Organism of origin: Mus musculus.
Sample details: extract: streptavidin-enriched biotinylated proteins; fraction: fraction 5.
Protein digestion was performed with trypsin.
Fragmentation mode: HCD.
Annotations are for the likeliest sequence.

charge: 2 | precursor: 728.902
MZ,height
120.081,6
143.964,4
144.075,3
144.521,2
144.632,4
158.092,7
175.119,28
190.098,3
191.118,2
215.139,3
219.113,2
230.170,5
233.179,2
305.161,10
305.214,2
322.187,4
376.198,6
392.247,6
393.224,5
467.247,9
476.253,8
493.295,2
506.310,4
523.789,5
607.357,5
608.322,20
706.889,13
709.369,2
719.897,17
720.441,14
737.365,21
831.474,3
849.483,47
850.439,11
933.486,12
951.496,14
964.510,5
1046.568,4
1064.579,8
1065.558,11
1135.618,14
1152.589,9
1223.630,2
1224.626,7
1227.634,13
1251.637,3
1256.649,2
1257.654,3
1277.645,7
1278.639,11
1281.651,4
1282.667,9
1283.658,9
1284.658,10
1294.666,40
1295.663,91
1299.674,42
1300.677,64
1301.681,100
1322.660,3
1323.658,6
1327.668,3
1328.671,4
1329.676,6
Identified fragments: 175.119 -> y1; 322.187 -> y2; 393.224 -> y3; 506.310 -> y4; 607.357 -> y5; 720.441 -> y6; 849.483 -> y7; 964.510 -> y8; 1065.558 -> y9; 392.247 -> b1; 493.295 -> b2; 608.322 -> b3; 737.365 -> b4; 951.496 -> b6; 1064.579 -> b7; 1135.618 -> b8; 158.092 -> y1-NH3; 305.161 -> y2-NH3; 376.198 -> y3-NH3; 831.474 -> y7-H2O; 933.486 -> b6-H2O; 1046.568 -> b7-H2O; 709.369 -> a4; 719.897 -> parent-H2O 2+; 120.081 -> immonium F; 305.214 -> cleaved tag
Peptide: [+304.2071]-STDEITLAFR
Reliability: 99%
Next best: none
PTMs: a TMTpro tag on the N-terminus
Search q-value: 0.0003
Precursor neutral mass: 1455.789 Da
Specificity: one end was not made by the enzyme
Order not fixed by the main ion series: none